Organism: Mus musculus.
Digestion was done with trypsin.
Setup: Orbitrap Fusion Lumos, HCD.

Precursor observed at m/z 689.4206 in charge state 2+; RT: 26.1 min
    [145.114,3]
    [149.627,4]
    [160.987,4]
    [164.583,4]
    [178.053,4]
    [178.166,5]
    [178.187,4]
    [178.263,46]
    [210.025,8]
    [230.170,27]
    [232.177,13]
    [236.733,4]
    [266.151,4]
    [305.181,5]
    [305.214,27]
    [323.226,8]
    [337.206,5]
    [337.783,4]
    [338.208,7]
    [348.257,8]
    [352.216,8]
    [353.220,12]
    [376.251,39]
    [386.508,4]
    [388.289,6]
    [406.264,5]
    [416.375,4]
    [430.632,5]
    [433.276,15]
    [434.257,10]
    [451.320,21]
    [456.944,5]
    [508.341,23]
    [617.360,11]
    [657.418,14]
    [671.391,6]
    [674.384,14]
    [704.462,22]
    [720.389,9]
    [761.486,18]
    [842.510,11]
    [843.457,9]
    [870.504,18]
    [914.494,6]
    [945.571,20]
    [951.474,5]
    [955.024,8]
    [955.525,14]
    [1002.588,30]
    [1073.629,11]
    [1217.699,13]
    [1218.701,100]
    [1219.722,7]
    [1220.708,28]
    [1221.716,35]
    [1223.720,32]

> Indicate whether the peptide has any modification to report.
Yes. What should be reported: a TMTpro tag on the N-terminus and a TMTpro tag on K9.

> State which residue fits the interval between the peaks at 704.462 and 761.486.
With a residue mass of 57.021, glycine (G) matches the gap of 57.024.

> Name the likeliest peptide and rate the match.
* [+304.2071]-AGPSGPVGK[+304.2071] 99%

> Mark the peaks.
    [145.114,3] ?
    [149.627,4] ?
    [160.987,4] ?
    [164.583,4] ?
    [178.053,4] ?
    [178.166,5] ?
    [178.187,4] ?
    [178.263,46] ?
    [210.025,8] ?
    [230.170,27] ?
    [232.177,13] ?
    [236.733,4] ?
    [266.151,4] ?
    [305.181,5] ?
    [305.214,27] intact tag
    [323.226,8] ?
    [337.206,5] ?
    [337.783,4] ?
    [338.208,7] ?
    [348.257,8] a1
    [352.216,8] ?
    [353.220,12] ?
    [376.251,39] b1
    [386.508,4] ?
    [388.289,6] ?
    [406.264,5] ?
    [416.375,4] ?
    [430.632,5] ?
    [433.276,15] b2
    [434.257,10] ?
    [451.320,21] y1
    [456.944,5] ?
    [508.341,23] y2
    [617.360,11] b4
    [657.418,14] ?
    [671.391,6] ?
    [674.384,14] b5
    [704.462,22] y4
    [720.389,9] ?
    [761.486,18] y5
    [842.510,11] a7
    [843.457,9] ?
    [870.504,18] b7
    [914.494,6] ?
    [945.571,20] y7
    [951.474,5] ?
    [955.024,8] ?
    [955.525,14] ?
    [1002.588,30] y8
    [1073.629,11] ?
    [1217.699,13] ?
    [1218.701,100] ?
    [1219.722,7] ?
    [1220.708,28] ?
    [1221.716,35] ?
    [1223.720,32] ?

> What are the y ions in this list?
y1, y2, y4, y5, y7 and y8.

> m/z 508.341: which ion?
The ion y2 accounts for m/z 508.341: the last 2 residues (GK), charge 1+.

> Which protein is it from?
Collagen alpha-2(I) chain (Col1a2, Q01149), residues 1062 to 1070.